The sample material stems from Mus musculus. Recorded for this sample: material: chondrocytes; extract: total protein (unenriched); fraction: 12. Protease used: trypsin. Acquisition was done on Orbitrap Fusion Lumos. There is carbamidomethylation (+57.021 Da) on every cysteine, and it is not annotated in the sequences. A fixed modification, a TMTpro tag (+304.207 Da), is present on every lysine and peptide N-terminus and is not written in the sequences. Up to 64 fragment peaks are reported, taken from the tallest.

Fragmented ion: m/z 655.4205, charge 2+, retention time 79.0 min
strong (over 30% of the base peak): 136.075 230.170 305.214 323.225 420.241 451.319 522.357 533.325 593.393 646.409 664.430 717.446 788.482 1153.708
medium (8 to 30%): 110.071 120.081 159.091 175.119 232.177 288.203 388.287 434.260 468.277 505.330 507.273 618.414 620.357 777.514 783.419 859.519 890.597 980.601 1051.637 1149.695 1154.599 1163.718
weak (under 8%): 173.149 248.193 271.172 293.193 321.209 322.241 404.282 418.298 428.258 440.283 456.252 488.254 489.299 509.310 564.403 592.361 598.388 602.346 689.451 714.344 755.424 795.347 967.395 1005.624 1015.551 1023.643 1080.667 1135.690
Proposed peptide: DLLAAAK
How sure: about even
Also possible: DIIAAAK (about even)
Interpreted peaks (top candidate): 451.319 (y1 +K); 522.357 (y2 +A); 593.393 (y3 +A); 664.430 (y4 +A); 777.514 (y5 +L); 890.597 (y6 +L); 420.241 (b1 +D); 533.325 (b2 +L); 646.409 (b3 +L); 717.446 (b4 +A); 788.482 (b5 +A); 859.519 (b6 +A); 505.330 (a2); 618.414 (a3); 689.451 (a4); 305.214 (whole tag)